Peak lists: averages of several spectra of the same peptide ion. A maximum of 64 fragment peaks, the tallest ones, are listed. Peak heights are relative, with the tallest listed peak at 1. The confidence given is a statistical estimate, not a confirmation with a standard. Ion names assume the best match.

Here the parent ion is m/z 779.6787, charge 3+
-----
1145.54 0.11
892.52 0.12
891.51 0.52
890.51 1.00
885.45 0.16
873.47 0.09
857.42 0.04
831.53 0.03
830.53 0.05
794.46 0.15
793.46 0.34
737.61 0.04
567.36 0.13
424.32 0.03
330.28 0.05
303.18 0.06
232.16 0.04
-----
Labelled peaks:
y2 +QR	303.18
y4 +YT	567.36
y6 +PE	793.46
y7 +P	890.51
b6	885.45
b8 +FL	1145.54
a6	857.42
y6 13C	794.46
y7 13C	891.51
Peptide call: NYHC[Carbamidomethyl]FYFLC[Carbamidomethyl]AAPPEYTQR
Posterior probability: 0.90
Competing matches: -
PTMs: carbamidomethylation on C4 and carbamidomethylation on C9 | Elemental formula: C107H145N27O29S2 | Monoisotopic mass: 2336.0143 Da | Residues the ladder does not order: N1-Y6, F7-L8, C9-A11, P13-E14, Y15-T16, Q17-R18

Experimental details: The biological material was derived from Zea mays. Fragmentation used: HCD. Expect fragment mass errors of up to 0.5 m/z.